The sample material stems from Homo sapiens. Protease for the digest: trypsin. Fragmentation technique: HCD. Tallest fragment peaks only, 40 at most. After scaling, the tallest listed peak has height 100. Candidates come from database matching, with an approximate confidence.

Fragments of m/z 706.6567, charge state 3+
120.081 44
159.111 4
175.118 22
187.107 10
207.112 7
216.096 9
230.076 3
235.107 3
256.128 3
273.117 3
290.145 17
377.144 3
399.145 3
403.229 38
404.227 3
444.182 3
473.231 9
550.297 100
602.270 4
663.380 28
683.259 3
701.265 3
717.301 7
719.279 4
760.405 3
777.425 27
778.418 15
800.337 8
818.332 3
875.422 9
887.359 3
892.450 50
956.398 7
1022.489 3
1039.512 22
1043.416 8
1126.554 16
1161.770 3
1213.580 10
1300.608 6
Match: VSSQAEDTSSSFDNLFIDR (confidence 99%)
PTMs: none | Precursor mass error: -3.1 ppm | Backbone bonds with an ion: 15 of 18 | Organism: Homo sapiens | Measured neutral mass: 2116.948 Da | Order taken from the database: V1-S2, S3-A5
Marked peaks: 175.118 [y1], 290.145 [y2], 403.229 [y3], 550.297 [y4], 663.380 [y5], 777.425 [y6], 892.450 [y7], 1039.512 [y8], 1126.554 [y9], 1213.580 [y10], 1300.608 [y11], 187.107 [b2], 473.231 [b5], 602.270 [b6], 717.301 [b7], 273.117 [y2-17], 875.422 [y7-17], 1022.489 [y8-17], 256.128 [b3-18], 800.337 [b8-18], 159.111 [a2], 207.112 [int(SF-28)], 216.096 [int(SQ)], 230.076 [int(DN)], 235.107 [int(SF)], 377.144 [int(FDN)], 120.081 [F immonium]